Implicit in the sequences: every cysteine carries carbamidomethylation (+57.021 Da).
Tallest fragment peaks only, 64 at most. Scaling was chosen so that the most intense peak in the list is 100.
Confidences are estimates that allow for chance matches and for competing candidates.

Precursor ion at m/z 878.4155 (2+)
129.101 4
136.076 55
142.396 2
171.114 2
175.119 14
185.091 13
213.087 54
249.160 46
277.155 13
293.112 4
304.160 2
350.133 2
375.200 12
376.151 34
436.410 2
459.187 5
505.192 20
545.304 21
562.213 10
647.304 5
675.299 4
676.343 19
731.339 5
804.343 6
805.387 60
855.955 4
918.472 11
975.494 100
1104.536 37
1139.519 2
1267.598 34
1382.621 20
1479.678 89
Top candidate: LYPDYEGIEMGLAER - 99%
Modified residues: none
Theoretical neutral mass: 1754.8185 Da
Precursor error: -1.2 ppm
Share of listed intensity explained: 96%
Bond coverage: 12 of 14
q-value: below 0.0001
Source protein: DNA ligase (lig, A0A060HPC3)
Location: 49-63
Order taken from the database: L1-Y2, G11-L12
Matched peaks: 175.119 = y1 | 304.160 = y2 | 375.200 = y3 | 545.304 = y5 | 676.343 = y6 | 805.387 = y7 | 918.472 = y8 | 975.494 = y9 | 1104.536 = y10 | 1267.598 = y11 | 1382.621 = y12 | 1479.678 = y13 | 277.155 = b2 | 731.339 = y13-H2O 2+ | 249.160 = a2 | 171.114 = internal GI | 185.091 = internal PD-CO | 213.087 = internal PD | 293.112 = internal YE | 350.133 = internal YEG | 376.151 = internal YPD | 505.192 = internal PDYE | 562.213 = internal PDYEG | 675.299 = internal PDYEGI | 136.076 = imm(Y)

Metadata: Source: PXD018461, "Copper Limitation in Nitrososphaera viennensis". Sampled organism(s): Nitrososphaera viennensis EN76. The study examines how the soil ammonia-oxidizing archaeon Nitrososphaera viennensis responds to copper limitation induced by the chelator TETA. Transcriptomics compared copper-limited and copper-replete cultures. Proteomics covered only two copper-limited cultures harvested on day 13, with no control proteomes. Experimental condition: strain: EN76; material: cells; treatment: copper limitation (TETA chelator); time: 13 days; extract: TRIzol protein extract. The digesting enzyme was trypsin. Instrument for these spectra: Q Exactive Plus. The software merged each recognised isotope cluster into one peak at charge 1.